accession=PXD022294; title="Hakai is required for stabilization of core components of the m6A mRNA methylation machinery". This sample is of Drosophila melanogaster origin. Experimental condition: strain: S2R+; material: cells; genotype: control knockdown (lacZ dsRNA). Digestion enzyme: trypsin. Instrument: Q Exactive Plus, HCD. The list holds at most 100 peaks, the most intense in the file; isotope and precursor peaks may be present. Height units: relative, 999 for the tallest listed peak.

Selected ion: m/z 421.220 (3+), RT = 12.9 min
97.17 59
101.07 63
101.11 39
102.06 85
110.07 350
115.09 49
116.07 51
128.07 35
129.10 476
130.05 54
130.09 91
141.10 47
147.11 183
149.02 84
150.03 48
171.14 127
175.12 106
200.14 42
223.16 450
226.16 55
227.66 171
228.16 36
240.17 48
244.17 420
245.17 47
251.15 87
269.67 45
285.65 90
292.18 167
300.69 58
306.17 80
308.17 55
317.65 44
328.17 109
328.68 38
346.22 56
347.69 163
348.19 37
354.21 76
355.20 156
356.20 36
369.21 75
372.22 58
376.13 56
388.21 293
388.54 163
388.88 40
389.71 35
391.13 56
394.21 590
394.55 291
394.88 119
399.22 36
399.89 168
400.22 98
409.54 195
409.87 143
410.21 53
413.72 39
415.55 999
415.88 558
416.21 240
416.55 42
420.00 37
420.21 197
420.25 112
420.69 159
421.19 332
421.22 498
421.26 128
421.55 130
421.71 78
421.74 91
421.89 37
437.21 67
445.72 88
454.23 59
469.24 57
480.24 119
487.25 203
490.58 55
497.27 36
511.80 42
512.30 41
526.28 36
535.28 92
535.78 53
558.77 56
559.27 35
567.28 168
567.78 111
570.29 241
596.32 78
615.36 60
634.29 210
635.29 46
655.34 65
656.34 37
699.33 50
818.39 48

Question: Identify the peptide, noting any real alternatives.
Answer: KKELEM(ox)DQPK
Confidence: near certain

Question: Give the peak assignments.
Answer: 101.07: Q immonium, 101.11: a1, 102.06: E immonium, 129.10: b2++, 130.09: y1-NH3, 147.11: y1, 226.16: y2-H2O, 240.17: b2-NH3, 244.17: y2, 245.17: y2 iso1, 285.65: y5-CH4SO++, 306.17: b5-NH3++, 317.65: y5++, 354.21: y3-H2O, 355.20: y3-NH3, 356.20: y3-NH3 iso1, 369.21: b3-NH3, 372.22: y3, 388.21: b6++, 391.13: internal M(ox)DQ, 399.89: p-CH4SO+++, 400.22: p-CH4SO+++ iso1, 415.55: p-NH3+++, 415.88: p-NH3+++ iso1, 416.21: p-NH3+++ iso2, 416.55: p-NH3+++ iso3, 421.22: p+++, 421.55: p+++ iso1, 421.89: p+++ iso2, 437.21: b7-NH3++, 445.72: b7++, 469.24: y4-H2O, 487.25: y4, 535.28: y9-CH4SO++, 535.78: y9-CH4SO++ iso1, 558.77: y9-NH3++, 559.27: y9-NH3++ iso1, 567.28: y9++, 567.78: y9++ iso1, 570.29: y5-CH4SO, 634.29: y5, 635.29: y5 iso1, 699.33: y6-CH4SO

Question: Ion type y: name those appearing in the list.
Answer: y1, y2, y3, y4, y5 and y9.

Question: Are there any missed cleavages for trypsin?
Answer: Uncut after K1 and K2; total 2.

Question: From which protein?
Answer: Intermembrane lipid transfer protein Vps13 (Vps13, A1Z713), residues 123 to 132.

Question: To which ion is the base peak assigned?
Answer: For m/z 415.55, the assignment is p-NH3+++: the whole peptide after loss of ammonia.